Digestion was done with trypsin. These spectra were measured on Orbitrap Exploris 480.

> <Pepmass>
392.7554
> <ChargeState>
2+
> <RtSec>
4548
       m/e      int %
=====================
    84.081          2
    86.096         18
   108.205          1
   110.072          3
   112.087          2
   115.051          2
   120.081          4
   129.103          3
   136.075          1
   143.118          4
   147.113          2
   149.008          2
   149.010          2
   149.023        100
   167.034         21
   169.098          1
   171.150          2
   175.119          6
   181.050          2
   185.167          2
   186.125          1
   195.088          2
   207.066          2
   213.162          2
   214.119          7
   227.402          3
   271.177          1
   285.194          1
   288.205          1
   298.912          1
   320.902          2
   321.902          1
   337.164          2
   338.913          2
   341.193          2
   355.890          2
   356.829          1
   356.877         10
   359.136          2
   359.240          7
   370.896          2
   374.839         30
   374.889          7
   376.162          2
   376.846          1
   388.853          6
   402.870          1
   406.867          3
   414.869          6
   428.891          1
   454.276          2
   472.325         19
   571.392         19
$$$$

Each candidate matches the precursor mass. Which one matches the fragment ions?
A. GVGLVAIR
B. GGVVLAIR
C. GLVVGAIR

Answer: B

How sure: 0.99
Matched peaks:
mz,ion
86.096,imm. L/I
112.087,imm. R-NH3
115.051,b2
175.119,y1
186.125,a3
214.119,b3
271.177,y2-NH3
288.205,y2
359.240,y3
472.325,y4
571.392,y5